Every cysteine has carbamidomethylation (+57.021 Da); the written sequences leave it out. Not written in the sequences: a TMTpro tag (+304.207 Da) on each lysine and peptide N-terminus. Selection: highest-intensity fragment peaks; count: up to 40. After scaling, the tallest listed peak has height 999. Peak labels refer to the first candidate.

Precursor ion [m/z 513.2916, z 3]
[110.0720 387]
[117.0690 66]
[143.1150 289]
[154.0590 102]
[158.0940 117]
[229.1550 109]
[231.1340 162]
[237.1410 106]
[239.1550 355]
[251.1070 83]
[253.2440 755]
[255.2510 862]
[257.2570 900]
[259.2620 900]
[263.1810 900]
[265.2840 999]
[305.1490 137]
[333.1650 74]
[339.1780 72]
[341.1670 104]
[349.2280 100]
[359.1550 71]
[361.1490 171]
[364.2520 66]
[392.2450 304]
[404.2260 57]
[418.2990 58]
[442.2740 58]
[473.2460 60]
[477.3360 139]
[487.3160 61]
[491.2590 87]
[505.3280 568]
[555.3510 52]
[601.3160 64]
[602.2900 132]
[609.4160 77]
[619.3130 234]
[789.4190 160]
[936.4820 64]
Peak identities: 158.09 y(1)-NH3, 364.25 a(1), 392.25 b(1), 404.23 y(3), 473.25 y(4)-H2O, 477.34 a(2), 487.32 b(2)-H2O, 491.26 y(4), 505.33 b(2), 602.29 y(5)-NH3, 619.31 y(5), 789.42 y(7), 936.48 y(8)
Peptide: SLPFGLQSTQR, confident, 99%
Calculated monoisotopic mass: 1536.8585 Da
Precursor error: -3.6 ppm
Matched intensity: 20%
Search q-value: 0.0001
Neutral mass: 1536.853 Da

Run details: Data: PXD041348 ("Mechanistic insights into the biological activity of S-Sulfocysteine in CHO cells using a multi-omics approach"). Sample origin: Cricetulus griseus. Sample details: run type: fraction series; strain: CHO-K1 GS; material: cells; extract: tryptic peptides, high pH reversed-phase fraction; fraction: fraction 4. Digestion of the proteins employed trypsin. Instrument: timsTOF Pro.